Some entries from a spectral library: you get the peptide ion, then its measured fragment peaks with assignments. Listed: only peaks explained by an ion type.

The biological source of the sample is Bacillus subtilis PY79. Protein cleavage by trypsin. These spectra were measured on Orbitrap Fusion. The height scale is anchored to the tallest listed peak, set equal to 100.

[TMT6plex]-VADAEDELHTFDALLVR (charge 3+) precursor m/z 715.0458
102.055: 14 imm. E
110.071: 64 imm. H
120.081: 11 imm. F
175.119: 30 y1
230.170: 47 intact tag
239.114: 10 internal HT
245.077: 11 internal ED
251.151: 7 internal LH
257.161: 8 y2-NH3
301.244: 7 a1
329.239: 12 b1
400.277: 7 b2
487.309: 9 a3
515.304: 40 b3
571.394: 51 y5
586.341: 24 b4
686.421: 19 y6
830.413: 98 b6
833.491: 42 y7
931.461: 22 a7
934.538: 85 y8
959.455: 100 b7
1044.547: 14 a8
1053.589: 36 y9-H2O
1071.599: 23 y9
1072.544: 44 b8
1184.680: 7 y10
1209.598: 7 b9
1310.643: 7 b10
1554.731: 11 b12-H2O
1572.742: 14 b12
1643.777: 7 b13
Match confidence: almost certain, 99%

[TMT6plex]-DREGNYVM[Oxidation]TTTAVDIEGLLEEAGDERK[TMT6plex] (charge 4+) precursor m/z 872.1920
136.076: 19 imm. Y
201.124: 15 internal DI-CO
229.119: 11 internal DI
230.171: 73 intact tag
243.134: 12 internal IE
286.141: 17 internal AVD
376.277: 49 y1
532.379: 15 y2
661.423: 84 y3
784.383: 23 b5-NH3
801.416: 22 b5
904.512: 34 y6
936.480: 72 a6
947.446: 13 b6-NH3
964.475: 51 b6
1033.554: 13 y7
1035.550: 100 a7
1063.546: 52 b7
1145.565: 31 y8-NH3
1146.580: 33 b8-CH4SO
1162.601: 25 y8
1210.579: 18 b8
1247.629: 19 b9-CH4SO
1275.683: 37 y9
1445.791: 59 y11
1449.727: 13 b11-CH4SO
1495.710: 10 b11-H2O
1513.725: 14 b11
1520.768: 19 b12-CH4SO
1574.828: 41 y12
1687.916: 42 y13
1734.860: 57 b14-CH4SO
1798.860: 35 b14
1802.946: 31 y14
1902.014: 35 y15
1973.051: 23 y16
2034.021: 15 b17-CH4SO
2074.098: 20 y17
2175.139: 17 y18
Match confidence: almost certain, 99%

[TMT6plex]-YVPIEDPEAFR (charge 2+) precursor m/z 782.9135
102.055: 2 imm. E
120.081: 11 imm. F
136.076: 12 imm. Y
158.092: 4 y1-NH3
175.119: 14 y1
183.149: 4 internal PI-CO
197.128: 2 internal VP
199.108: 3 internal PE-CO
211.144: 2 internal PI
213.087: 2 internal DP
219.113: 2 internal AF
227.103: 8 internal PE
230.170: 54 intact tag
298.140: 8 internal PEA
305.161: 4 y2-NH3
322.188: 2 y2
340.187: 2 internal PIE
342.130: 2 internal EDP
365.239: 18 a1
376.199: 3 y3-NH3
393.233: 49 b1
445.209: 3 internal PEAF
455.214: 7 internal PIED
464.308: 12 a2
492.303: 31 b2
589.355: 2 b3
601.310: 2 y5-H2O
602.295: 10 y5-NH3
619.321: 100 y5
702.440: 5 b4
734.349: 2 y6
831.482: 3 b5
946.510: 18 b6
1073.529: 18 y9
1172.600: 4 b8
Match confidence: almost certain, 99%